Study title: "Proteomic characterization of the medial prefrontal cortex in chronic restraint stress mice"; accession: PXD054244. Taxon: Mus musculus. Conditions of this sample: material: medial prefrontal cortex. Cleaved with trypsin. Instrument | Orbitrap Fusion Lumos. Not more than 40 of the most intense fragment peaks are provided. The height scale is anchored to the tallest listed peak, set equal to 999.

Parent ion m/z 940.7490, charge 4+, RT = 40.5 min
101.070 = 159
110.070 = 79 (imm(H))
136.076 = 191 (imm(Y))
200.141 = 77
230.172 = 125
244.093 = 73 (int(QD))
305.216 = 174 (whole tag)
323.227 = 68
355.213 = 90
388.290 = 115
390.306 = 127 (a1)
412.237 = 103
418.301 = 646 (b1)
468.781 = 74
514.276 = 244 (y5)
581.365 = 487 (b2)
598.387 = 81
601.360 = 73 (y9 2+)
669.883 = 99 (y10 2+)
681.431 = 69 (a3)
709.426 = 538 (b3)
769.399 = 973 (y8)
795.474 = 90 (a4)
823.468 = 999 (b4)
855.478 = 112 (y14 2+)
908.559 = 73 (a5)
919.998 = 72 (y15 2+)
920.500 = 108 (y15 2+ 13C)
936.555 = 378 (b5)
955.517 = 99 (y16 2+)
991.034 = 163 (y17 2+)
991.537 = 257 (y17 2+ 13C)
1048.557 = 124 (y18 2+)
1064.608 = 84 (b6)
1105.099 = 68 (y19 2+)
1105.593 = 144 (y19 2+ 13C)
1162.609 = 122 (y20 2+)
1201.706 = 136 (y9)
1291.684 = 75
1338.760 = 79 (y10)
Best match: (+304.21)-IYQNIQDGSLDLDAAESGVQHK(+304.21)PSAPQGGR [0.99]
Modified residues: a TMTpro tag on the N-terminus and a TMTpro tag on K22
Chemical formula: C149[13C]14H261N43[15N]4O54
Precursor error: +5.2 ppm
Share of listed intensity explained: 88%
Cleavages seen: 17 of 29
Source protein: Ras-related protein Rab-14 (Rab14, Q50HX0)
Protein positions: 172-201
Measured neutral mass: 3758.967 Da